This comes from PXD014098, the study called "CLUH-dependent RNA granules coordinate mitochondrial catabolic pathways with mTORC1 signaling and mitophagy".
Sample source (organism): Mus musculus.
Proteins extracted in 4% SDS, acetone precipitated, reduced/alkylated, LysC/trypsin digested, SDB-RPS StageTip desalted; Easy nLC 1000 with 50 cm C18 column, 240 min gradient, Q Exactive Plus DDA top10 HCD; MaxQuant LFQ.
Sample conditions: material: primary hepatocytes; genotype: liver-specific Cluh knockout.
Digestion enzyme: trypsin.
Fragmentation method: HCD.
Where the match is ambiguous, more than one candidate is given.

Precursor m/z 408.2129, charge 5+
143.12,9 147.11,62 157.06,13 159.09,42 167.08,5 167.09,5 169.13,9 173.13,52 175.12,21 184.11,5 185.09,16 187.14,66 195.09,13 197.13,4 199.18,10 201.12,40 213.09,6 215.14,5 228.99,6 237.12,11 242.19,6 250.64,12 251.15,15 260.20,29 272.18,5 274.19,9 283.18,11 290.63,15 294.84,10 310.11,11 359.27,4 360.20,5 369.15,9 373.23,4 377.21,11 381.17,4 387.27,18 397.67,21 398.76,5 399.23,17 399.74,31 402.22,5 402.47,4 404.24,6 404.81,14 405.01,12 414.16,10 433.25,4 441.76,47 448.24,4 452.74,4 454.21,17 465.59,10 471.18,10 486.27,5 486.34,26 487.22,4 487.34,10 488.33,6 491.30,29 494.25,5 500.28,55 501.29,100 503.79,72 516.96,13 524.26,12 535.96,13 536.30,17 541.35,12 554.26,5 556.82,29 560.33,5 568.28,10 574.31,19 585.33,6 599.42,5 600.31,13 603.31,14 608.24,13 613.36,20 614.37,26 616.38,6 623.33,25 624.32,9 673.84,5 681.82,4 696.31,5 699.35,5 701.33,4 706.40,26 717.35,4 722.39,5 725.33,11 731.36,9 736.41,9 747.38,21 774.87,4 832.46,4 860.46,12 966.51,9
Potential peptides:
- QTSDGHWLMVHRTEVIK (prob. 99%)
Modified residues: none | Elemental formula: C89H141N27O26S | Precursor mass error: +0.9 ppm | Matched intensity: 34% | Protein match: Copine-3 (Cpne3, Q8BT60) | Species: Mus musculus | Precursor neutral mass: 2036.028 Da
Fragment matches: y1 147.11, W immonium 159.09, b2-NH3 213.09, y2-H2O 242.19, y2 260.20, y7+++ 294.84, int DGH 310.11, y3 359.27, y6++ 373.23, int GHW 381.17, b7-H2O++ 397.67, p-NH3^5 404.81, p-NH3^5 M+1 405.01, b4-H2O 414.16, y7-NH3++ 433.25, y7++ 441.76, b8-H2O++ 454.21, b5-H2O 471.18, y8++ 491.30, y12+++ 516.96, int HRTE 524.26, y13+++ 535.96, y13+++ M+1 536.30, y9++ 556.82, y14+++ 574.31, y15+++ 603.31, b6-H2O 608.24, y10++ 613.36, y11++ 706.40